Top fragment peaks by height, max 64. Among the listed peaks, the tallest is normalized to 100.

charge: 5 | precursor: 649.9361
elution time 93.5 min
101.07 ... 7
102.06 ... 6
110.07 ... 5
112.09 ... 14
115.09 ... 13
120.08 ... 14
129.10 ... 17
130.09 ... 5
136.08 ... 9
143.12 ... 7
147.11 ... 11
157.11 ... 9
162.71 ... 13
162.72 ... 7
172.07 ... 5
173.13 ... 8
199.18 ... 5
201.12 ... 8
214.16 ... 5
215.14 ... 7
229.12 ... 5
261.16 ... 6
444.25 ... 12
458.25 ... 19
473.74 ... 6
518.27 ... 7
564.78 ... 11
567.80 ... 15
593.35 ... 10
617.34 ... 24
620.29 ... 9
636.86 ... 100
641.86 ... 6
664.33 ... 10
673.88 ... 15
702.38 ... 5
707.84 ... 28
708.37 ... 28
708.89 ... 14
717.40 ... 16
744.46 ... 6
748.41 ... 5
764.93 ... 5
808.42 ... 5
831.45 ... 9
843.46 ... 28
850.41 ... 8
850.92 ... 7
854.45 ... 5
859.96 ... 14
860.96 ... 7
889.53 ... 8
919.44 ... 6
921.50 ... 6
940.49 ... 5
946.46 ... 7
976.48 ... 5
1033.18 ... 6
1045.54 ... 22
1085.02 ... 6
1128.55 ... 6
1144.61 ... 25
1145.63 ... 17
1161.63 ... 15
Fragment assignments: {"147.11": "y(1)", "261.16": "y(2)", "702.38": "y(6)", "940.49": "y(8)", "1128.55": "y(10)", "564.78": "y(10)^2", "664.33": "y(12)^2", "707.84": "y(13)^2", "850.41": "y(16)^2", "518.27": "b(10)^2", "567.80": "b(11)^2", "617.34": "b(12)^2", "673.88": "b(13)^2", "717.40": "b(14)^2", "831.45": "b(16)^2", "859.96": "b(17)^2", "129.10": "y(1)-H2O", "130.09": "y(1)-NH3", "620.29": "y(11)-NH3^2", "708.89": "b(14)-NH3^2", "764.93": "b(15)-H2O^2", "101.07": "immonium Q", "102.06": "immonium E", "110.07": "immonium H", "112.09": "immonium R-NH3"}
Matches: {"ASQAHVRIGDVVLSIDGISAQGMTHLEAQNK": 0.90}
Formula: C137H229N43O46S; Calculated monoisotopic mass: 3244.6623 Da; Precursor mass error: -5.6 ppm; Backbone bonds with an ion: 15 of 30; Stretches of unproven order: A1-D10, A20-Q21, G22-M23, T24-H25, L26-Q29

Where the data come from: The sample comes from Mus musculus. Sample details: strain: C57BL/10J; extract: SDS lysate, MED FASP LysC and trypsin digest. Peptides were generated by digestion with trypsin. The peptide ions were fragmented by HCD; the mass spectrometer was Q Exactive HF.